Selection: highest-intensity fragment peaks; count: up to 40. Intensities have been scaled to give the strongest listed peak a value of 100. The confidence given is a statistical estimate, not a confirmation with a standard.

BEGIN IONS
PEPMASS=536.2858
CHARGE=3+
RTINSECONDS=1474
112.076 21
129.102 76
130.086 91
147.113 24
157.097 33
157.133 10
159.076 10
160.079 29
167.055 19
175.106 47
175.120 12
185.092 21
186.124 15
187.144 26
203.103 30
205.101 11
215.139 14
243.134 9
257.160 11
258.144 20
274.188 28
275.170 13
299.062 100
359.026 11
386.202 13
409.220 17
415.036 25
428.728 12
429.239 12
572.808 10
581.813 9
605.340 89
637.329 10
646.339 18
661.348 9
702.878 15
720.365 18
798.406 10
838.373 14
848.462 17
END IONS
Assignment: TTLEEGKKDPVAYR, probability 0.99
Modifications: none | Formula: C70H115N19O24 | Precursor error: -0.4 ppm | Share of listed intensity explained: 32% | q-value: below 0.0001 | Order not shown by the fragments: E5-K7, P10-V11, A12-Y13
Annotated peaks:
175.11  a2
175.12  y1
185.09  b2-H2O
203.10  b2
409.22  y3
572.81  y10-H2O 2+
581.81  y10 2+
605.34  y5
637.33  y11-H2O 2+
646.34  y11 2+
702.88  y12 2+
720.37  y6
848.46  y7

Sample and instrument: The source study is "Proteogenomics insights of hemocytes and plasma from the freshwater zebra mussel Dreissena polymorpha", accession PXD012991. In terms of species, the sample is from Dreissena polymorpha. The peptides result from digestion with trypsin. Data acquired on Q Exactive.